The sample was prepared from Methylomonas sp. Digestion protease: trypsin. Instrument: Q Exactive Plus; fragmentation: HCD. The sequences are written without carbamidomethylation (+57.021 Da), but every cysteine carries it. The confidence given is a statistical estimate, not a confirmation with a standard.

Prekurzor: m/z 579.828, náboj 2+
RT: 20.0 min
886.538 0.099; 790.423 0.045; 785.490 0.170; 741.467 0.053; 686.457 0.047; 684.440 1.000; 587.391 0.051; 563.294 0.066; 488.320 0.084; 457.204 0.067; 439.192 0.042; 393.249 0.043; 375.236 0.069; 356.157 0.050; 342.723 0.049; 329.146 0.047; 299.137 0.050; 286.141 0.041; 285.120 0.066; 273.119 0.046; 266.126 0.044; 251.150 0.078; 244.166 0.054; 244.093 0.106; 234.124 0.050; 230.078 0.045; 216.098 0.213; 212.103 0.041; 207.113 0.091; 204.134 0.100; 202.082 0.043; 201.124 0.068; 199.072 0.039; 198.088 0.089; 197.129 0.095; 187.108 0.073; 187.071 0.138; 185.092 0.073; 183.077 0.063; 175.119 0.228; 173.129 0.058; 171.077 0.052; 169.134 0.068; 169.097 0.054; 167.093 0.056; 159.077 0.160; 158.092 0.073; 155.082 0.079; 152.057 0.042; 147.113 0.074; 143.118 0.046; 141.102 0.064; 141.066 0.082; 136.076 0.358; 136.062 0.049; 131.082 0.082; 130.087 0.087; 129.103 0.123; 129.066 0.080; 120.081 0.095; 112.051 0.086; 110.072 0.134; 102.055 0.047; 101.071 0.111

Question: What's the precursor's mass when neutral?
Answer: It is 1157.641 Da, since (m/z − 1.00728) × 2 gives that value.

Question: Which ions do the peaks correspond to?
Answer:
  175.119 y_1 +R
  375.236 y_3 +TV
  488.320 y_4 +L
  587.391 y_5 +V
  684.440 y_6 +P
  342.723 y_6^2
  785.490 y_7 +T
  393.249 y_7^2
  886.538 y_8 +T
  159.077 b_2 +AS
  273.119 b_3 +N
  158.092 y_1-NH3
  141.066 b_2-H2O
  356.157 b_4-H2O
  457.204 b_5-H2O
  131.082 a_2

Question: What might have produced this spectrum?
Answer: ASNTTPVLTVR
Certainty: firm, 99%
Other contenders: n/a

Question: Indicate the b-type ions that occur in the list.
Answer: b2 and b3.

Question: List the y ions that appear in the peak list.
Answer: y1, y3, y4, y5, y6, y7 and y8.